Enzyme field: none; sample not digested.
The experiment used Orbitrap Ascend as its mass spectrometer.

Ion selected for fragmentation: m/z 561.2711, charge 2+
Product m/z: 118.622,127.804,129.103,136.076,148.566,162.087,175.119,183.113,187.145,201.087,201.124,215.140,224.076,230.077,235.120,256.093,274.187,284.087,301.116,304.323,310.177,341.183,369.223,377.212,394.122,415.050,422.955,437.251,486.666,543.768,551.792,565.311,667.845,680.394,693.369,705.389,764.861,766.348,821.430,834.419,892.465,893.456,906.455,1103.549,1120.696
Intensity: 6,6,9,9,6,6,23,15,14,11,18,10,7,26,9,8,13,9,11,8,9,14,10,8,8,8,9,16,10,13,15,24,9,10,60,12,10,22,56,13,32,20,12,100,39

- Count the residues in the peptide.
  Peptide length = 9 residues.

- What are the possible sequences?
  {"DNAQQQYVR": "99%"}

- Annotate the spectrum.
  136.076,Imm-Y
175.119,y1
230.077,b2
274.187,y2
284.087,b3-NH3
301.116,b3
437.251,y3
565.311,y4
693.369,y5
821.430,y6
892.465,y7

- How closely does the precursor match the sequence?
  The theoretical m/z is 561.2703, which gives an error of +1.3 ppm.

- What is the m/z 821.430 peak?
  The signal at m/z 821.430 is annotated y6: the last 6 residues (QQQYVR), charge 1+.

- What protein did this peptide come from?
  ATP-dependent RNA helicase DDX54 (DDX54, Q8TDD1), residues 513 to 521.

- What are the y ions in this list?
  y1, y2, y3, y4, y5, y6 and y7.